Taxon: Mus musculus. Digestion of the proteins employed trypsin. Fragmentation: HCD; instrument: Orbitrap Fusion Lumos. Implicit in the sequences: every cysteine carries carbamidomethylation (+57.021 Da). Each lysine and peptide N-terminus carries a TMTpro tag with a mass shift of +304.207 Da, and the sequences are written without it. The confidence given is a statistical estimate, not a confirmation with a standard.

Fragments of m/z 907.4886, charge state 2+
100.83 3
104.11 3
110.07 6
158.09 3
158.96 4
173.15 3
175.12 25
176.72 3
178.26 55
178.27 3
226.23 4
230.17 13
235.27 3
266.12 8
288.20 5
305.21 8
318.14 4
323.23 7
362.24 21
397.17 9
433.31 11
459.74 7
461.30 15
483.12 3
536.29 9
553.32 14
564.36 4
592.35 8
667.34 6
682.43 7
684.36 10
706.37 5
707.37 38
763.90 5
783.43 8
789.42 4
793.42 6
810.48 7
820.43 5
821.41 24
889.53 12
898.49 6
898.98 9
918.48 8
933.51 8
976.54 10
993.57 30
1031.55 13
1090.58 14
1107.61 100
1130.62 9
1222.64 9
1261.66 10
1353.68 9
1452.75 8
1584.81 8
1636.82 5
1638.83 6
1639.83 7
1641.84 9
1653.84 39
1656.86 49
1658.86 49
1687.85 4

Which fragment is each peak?
175.12 [y(1)+ +R]; 288.20 [y(2)+ +L]; 553.32 [y(4)+ +HQ]; 684.36 [y(5)+ +M]; 783.43 [y(6)+ +V]; 993.57 [y(8)+ +PL]; 1107.61 [y(9)+ +N]; 1222.64 [y(10)+ +D]; 1353.68 [y(11)+ +M]; 1452.75 [y(12)+ +V]; 362.24 [b(1)+ +G]; 461.30 [b(2)+ +V]; 592.35 [b(3)+ +M]; 707.37 [b(4)+ +D]; 821.41 [b(5)+ +N]; 918.48 [b(6)+ +P]; 1031.55 [b(7)+ +L]; 1130.62 [b(8)+ +V]; 1261.66 [b(9)+ +M]; 763.90 [b(11)++ +HQ]; 820.43 [b(12)++ +L]; 158.09 [y(1)-NH3+]; 536.29 [y(4)-NH3+]; 667.34 [y(5)-NH3+]; 976.54 [y(8)-NH3+]; 1090.58 [y(9)-NH3+]; 433.31 [a(2)+]; 564.36 [a(3)+]; 793.42 [a(5)+]; 898.49 [p-H2O++]; 898.98 [p-NH3++]; 266.12 [internal-HQ]; 397.17 [internal-MHQ]; 706.37 [internal-PLVMHQ]; 110.07 [Imm-H]; 305.21 [whole tag]

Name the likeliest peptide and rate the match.
GVMDNPLVMHQLR (prob. 99%)

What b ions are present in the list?
b1, b2, b3, b4, b5, b6, b7, b8, b9, b11 and b12.

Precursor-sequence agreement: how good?
The mass error is -2.0 ppm, as the calculated m/z is 907.4904.

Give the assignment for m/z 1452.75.
The signal at m/z 1452.75 corresponds to y(12)+, namely the last 12 residues (VMDNPLVMHQLR), charge 1+.

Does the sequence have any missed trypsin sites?
No.